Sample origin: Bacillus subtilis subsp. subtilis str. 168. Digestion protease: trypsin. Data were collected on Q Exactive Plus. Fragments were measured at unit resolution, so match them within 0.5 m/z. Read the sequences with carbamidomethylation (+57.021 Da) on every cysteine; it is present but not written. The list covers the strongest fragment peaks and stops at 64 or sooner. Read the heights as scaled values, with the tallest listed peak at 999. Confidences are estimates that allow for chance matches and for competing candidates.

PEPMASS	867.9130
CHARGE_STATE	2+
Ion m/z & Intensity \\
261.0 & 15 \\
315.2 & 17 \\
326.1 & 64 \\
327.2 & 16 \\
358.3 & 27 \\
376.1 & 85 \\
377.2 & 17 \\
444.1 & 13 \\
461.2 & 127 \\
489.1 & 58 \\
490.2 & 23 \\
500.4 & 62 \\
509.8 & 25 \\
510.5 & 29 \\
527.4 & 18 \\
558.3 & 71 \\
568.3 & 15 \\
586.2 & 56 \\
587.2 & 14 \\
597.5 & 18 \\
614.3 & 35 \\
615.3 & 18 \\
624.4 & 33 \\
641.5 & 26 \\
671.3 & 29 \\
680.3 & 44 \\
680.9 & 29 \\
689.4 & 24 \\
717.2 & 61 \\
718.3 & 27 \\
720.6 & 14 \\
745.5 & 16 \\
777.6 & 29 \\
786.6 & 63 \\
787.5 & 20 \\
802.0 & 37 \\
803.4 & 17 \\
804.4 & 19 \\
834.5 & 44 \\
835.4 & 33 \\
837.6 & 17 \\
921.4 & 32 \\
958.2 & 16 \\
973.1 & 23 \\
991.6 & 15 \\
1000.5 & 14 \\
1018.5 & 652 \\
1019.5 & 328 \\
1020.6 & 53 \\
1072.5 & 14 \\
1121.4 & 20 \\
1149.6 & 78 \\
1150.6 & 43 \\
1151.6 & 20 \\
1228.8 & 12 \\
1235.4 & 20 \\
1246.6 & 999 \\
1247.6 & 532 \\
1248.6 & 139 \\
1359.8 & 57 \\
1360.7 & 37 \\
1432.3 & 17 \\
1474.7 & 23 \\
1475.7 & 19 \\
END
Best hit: YPDLPMPSGYNPVER
ID confidence: 0.99
Mods: none | Error: +1.8 ppm | Explained intensity: 80% | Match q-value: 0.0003 | Measured neutral mass: 1733.811 Da | Order not shown by the fragments: Y1-P2, G9-Y10, P12-R15
Peak annotations: y11 (1246.6) | y9 (1018.5) | y11 isotope (1247.6) | y9 isotope (1019.5) | a4 or y8++ (461.2) | b3 (376.1) | y10 (1149.6) | a5 (558.3) | y4 (500.4) | b6 (717.2) | b4 (489.1) | y12 (1359.8) | b5 (586.2) | y7 (834.5) | y12++ (680.3) | y10 isotope (1150.6) | y12 isotope (1360.7) | y5 (614.3) | y8 (921.4) | b6 isotope (718.3) | b3-H2O (358.3) | y9++ (509.8) | a6 (689.4) | y13 (1474.7) | b4 isotope (490.2) | b10 (1121.4) | y13 isotope (1475.7) | y5 isotope (615.3) | b3 isotope (377.2) | b5 isotope (587.2)